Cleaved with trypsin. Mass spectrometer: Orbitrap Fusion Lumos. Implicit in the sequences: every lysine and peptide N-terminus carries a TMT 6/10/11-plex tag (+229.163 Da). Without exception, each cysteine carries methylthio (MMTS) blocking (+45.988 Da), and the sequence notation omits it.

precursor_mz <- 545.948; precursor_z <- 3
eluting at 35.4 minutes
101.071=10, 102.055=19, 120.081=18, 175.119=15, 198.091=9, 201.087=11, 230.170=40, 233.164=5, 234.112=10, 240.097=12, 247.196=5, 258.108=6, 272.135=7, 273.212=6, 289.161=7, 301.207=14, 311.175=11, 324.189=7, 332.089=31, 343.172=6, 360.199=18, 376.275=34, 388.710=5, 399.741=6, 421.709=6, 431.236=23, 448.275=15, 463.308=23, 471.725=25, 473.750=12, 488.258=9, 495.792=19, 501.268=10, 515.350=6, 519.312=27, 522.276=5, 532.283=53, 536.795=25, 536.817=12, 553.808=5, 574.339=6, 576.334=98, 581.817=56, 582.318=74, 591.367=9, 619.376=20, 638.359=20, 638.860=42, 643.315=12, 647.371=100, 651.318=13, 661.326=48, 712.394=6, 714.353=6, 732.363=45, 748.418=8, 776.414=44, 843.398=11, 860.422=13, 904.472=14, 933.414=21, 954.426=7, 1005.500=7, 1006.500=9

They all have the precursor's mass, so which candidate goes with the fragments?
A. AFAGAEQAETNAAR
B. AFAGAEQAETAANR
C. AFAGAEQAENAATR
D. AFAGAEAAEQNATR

B; AFAGAEQAETAANR. Series b and y, matched ions: 13 for A, 15 for B, 12 for C and 8 for D.

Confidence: very strong, 99%
Interpreted peaks: Q immonium = 101.071 | E immonium = 102.055 | F immonium = 120.081 | y1 = 175.119 | int. AE = 201.087 | tag ion = 230.170 | int. EQ-H2O = 240.097 | int. EQ = 258.108 | y2-NH3 = 272.135 | a1 = 273.212 | y2 = 289.161 | b1 = 301.207 | y3-NH3 = 343.172 | y3 = 360.199 | y8-H2O++ = 421.709 | y4 = 431.236 | b2 = 448.275 | b3 = 519.312 | y5 = 532.283 | b4 = 576.334 | a5 = 619.376 | y6-H2O = 643.315 | b5 = 647.371 | y6 = 661.326 | y7-H2O = 714.353 | y7 = 732.363 | a6 = 748.418 | b6 = 776.414 | y8-NH3 = 843.398 | y8 = 860.422 | b7 = 904.472